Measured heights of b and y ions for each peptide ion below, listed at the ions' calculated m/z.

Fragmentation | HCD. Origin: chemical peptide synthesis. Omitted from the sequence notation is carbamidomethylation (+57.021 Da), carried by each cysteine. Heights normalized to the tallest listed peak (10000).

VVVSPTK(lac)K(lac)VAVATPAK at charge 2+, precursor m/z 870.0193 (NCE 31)
(147.113 1663) "y1"
(199.144 10000) "b2"
(218.150 492) "y2"
(298.213 2073) "b3"
(315.203 3936) "y3"
(385.245 1046) "b4"
(416.250 1841) "y4"
(482.297 75) "b5"
(487.287 1132) "y5"
(541.826 42) "b9^2"
(577.345 55) "b10^2"
(578.850 331) "y10^2"
(583.345 82) "b6"
(586.356 995) "y6"
(629.374 66) "y11^2"
(657.393 1306) "y7"
(662.398 62) "b12^2"
(677.901 4963) "y12^2"
(712.922 498) "b13^2"
(721.417 1431) "y13^2"
(756.461 1638) "y8"
(770.951 134) "y14^2"
(783.461 51) "b7"
(956.578 1328) "y9"
(983.577 115) "b8"
(1082.646 22) "b9"
(1153.683 84) "b10"
(1156.694 456) "y10"
(1252.751 61) "b11"
(1257.741 412) "y11"
(1354.794 2744) "y12"
(1424.836 131) "b13"
(1441.826 1752) "y13"
(1540.895 337) "y14"

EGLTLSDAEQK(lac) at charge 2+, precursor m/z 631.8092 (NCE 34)
(187.071 6996) "b2"
(300.155 5344) "b3"
(347.193 4023) "y2"
(401.203 10000) "b4"
(476.235 5020) "y3"
(514.287 2828) "b5"
(787.383 3092) "b8"

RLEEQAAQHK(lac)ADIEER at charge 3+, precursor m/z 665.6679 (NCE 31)
(175.119 2883) "y1"
(270.192 151) "b2"
(304.162 1929) "y2"
(328.672 244) "b5^2"
(364.190 2136) "b6^2"
(399.235 337) "b3"
(399.709 370) "b7^2"
(433.204 249) "y3"
(528.278 296) "b4"
(532.268 1036) "b9^2"
(535.267 2416) "y8^2"
(546.288 1287) "y4"
(632.326 1683) "b10^2"
(634.815 509) "y10^2"
(656.336 1187) "b5"
(661.315 1938) "y5"
(667.844 906) "b11^2"
(670.334 68) "y11^2"
(725.358 1453) "b12^2"
(727.373 10000) "b6"
(732.352 5986) "y6"
(734.363 120) "y12^2"
(781.900 190) "b13^2"
(798.410 1779) "b7"
(798.884 369) "y13^2"
(846.421 1066) "b14^2"
(910.942 389) "b15^2"
(919.948 207) "y15^2"
(926.469 2118) "b8"
(932.468 2595) "y7"
(1063.528 363) "b9"
(1069.527 1437) "y8"
(1197.586 197) "y9"

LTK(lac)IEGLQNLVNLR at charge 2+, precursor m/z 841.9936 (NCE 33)
(175.119 1422) "y1"
(215.139 466) "b2"
(288.203 724) "y2"
(402.246 2122) "y3"
(415.255 3137) "b3"
(501.314 1442) "y4"
(528.339 402) "b4"
(614.398 759) "y5"
(657.382 148) "b5"
(714.403 321) "b6"
(728.441 1887) "y6"
(827.487 119) "b7"
(856.500 3464) "y7"
(969.584 1150) "y8"
(1026.605 6631) "y9"
(1155.648 10000) "y10"
(1182.673 104) "b10"
(1268.732 5605) "y11"
(1468.848 834) "y12"

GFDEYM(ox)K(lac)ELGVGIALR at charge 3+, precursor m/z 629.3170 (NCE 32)
(175.119 5156) "y1"
(205.097 2754) "b2"
(236.666 194) "y4^2"
(288.203 1537) "y2"
(314.711 248) "y6^2"
(320.124 493) "b3"
(359.240 2161) "y3"
(449.167 617) "b4"
(472.324 634) "y4"
(529.346 10000) "y5"
(601.258 138) "b9^2"
(628.414 2881) "y6"
(637.860 550) "y11^2"
(685.436 5132) "y7"
(719.392 73) "y12^2"
(798.520 3064) "y8"
(927.562 962) "y9"
(959.382 389) "b7"
(1088.424 403) "b8"
(1127.678 223) "y10"
(1201.508 275) "b9"
(1414.620 97) "b12"

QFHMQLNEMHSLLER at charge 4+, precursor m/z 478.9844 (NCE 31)
(175.119 4233) "y1"
(276.134 283) "b2"
(304.162 1628) "y2"
(309.184 1326) "y5^2"
(336.650 55) "b5^2"
(376.854 197) "y9^3"
(377.714 4133) "y6^2"
(393.192 331) "b6^2"
(413.193 1128) "b3"
(417.246 1272) "y3"
(443.234 3728) "y7^2"
(507.755 101) "y8^2"
(530.330 2059) "y4"
(544.234 2098) "b4"
(546.601 677) "y13^3"
(564.777 2455) "y9^2"
(580.273 1631) "b14^3"
(595.624 326) "y14^3"
(617.362 10000) "y5"
(621.319 689) "y10^2"
(672.292 645) "b5"
(685.348 238) "y11^2"
(750.869 537) "y12^2"
(754.421 2910) "y6"
(785.376 362) "b6"
(885.461 651) "y7"
(1014.504 65) "y8"
(1128.547 204) "y9"

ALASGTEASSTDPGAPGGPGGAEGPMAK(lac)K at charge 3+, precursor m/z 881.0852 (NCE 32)
(147.113 1481) "y1"
(185.128 1359) "b2"
(256.166 400) "b3"
(343.198 317) "b4"
(347.229 1362) "y2"
(418.266 1285) "y3"
(501.267 417) "b6"
(549.307 501) "y4"
(557.782 1774) "y11^2"
(614.803 721) "y13^2"
(630.309 1078) "b7"
(646.359 1287) "y5"
(663.330 10000) "y14^2"
(698.848 283) "y15^2"
(701.346 319) "b8"
(703.381 3081) "y6"
(775.885 1193) "y17^2"
(788.378 330) "b9"
(832.423 1541) "y7"
(875.411 210) "b10"
(903.460 806) "y8"
(927.439 280) "y20^2"
(960.482 1437) "y9"
(970.955 29) "y21^2"
(976.458 79) "b11"
(1017.503 439) "y10"
(1091.485 817) "b12"
(1114.556 1919) "y11"
(1171.578 562) "y12"
(1193.545 221) "y26^2"
(1228.599 858) "y13"
(1245.559 428) "b14"
(1248.071 80) "b28^2"
(1316.596 1388) "b15"
(1325.652 2343) "y14"
(1396.689 195) "y15"
(1527.692 169) "b18"
(1809.825 29) "b22"

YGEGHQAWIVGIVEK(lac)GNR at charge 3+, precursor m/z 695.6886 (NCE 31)
(175.119 10000) "y1"
(221.092 1135) "b2"
(273.653 501) "y4^2"
(289.162 680) "y2"
(346.183 3704) "y3"
(350.135 156) "b3"
(387.709 920) "y6^2"
(407.156 991) "b4"
(444.251 1252) "y7^2"
(465.199 2115) "b8^2"
(521.741 1136) "b9^2"
(522.296 526) "y9^2"
(546.299 2803) "y4"
(571.275 2013) "b10^2"
(672.274 1580) "b6"
(675.342 7627) "y5"
(743.311 2688) "b7"
(774.410 6636) "y6"
(887.495 1099) "y7"
(929.390 2856) "b8"
(944.516 7939) "y8"
(961.498 124) "y17^2"
(1042.474 3594) "b9"
(1043.584 2316) "y9"
(1141.542 140) "b10"
(1198.564 1185) "b11"

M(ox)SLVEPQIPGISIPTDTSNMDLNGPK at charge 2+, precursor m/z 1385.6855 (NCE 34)
(235.075 2654) "b2"
(301.187 1531) "y3"
(348.159 3945) "b3"
(415.230 2886) "y4"
(928.957 1848) "y18^2"
(975.456 1969) "y9"
(1389.631 10000) "y13"
(1589.748 2167) "y15"
(1856.906 2778) "y18"

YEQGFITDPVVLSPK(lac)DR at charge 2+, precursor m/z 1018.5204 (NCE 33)
(175.119 2192) "y1"
(290.146 211) "y2"
(293.113 1775) "b2"
(421.172 940) "b3"
(478.193 833) "b4"
(587.315 2172) "y4"
(625.262 877) "b5"
(674.347 2927) "y5"
(738.346 282) "b6"
(787.431 2162) "y6"
(839.393 105) "b7"
(886.499 1537) "y7"
(954.420 118) "b8"
(985.568 259) "y8"
(1082.620 10000) "y9"
(1197.647 1483) "y10"
(1298.695 3108) "y11"
(1411.779 1315) "y12"
(1558.848 190) "y13"
(1615.869 343) "y14"

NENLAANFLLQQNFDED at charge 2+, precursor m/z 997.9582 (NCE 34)
(134.045 1069) "y1"
(244.093 10000) "b2"
(263.087 1394) "y2"
(358.136 7915) "b3"
(378.114 1639) "y3"
(471.220 5723) "b4"
(525.183 1066) "y4"
(542.257 3042) "b5"
(613.294 1857) "b6"
(639.226 933) "y5"
(727.337 569) "b7"
(767.284 947) "y6"
(874.405 3772) "b8"
(987.489 1309) "b9"
(1008.427 598) "y8"
(1100.573 909) "b10"